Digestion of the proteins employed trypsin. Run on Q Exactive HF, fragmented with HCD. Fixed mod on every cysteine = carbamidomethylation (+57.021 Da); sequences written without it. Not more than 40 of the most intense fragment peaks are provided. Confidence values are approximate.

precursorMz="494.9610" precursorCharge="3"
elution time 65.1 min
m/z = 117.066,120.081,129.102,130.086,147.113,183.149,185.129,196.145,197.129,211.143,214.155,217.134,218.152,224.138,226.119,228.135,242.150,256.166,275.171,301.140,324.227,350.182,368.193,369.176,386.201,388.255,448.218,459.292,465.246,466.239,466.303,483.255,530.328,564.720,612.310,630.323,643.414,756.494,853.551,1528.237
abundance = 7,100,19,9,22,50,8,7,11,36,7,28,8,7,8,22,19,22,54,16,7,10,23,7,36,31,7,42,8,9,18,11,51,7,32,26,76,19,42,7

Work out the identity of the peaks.
120.081 is F immonium, 129.102 is y1-H2O, 130.086 is y1-NH3, 147.113 is y1, 183.149 is internal-PL-CO, 185.129 is internal-LA, 211.143 is internal-PL, 214.155 is a2, 218.152 is y2, 224.138 is b2-H2O, 242.150 is b2, 256.166 is internal-LAA, 275.171 is y3, 324.227 is internal-PLL, 368.193 is b4-H2O, 369.176 is b4-NH3, 386.201 is b4, 388.255 is y4, 459.292 is y5, 465.246 is b5-H2O, 466.303 is internal-PLLAA, 483.255 is b5, 530.328 is y6, 612.310 is b6-H2O, 630.323 is b6, 643.414 is y7, 756.494 is y8, 853.551 is y9

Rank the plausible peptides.
QLGSPFPLLAAIGAK, probability 99%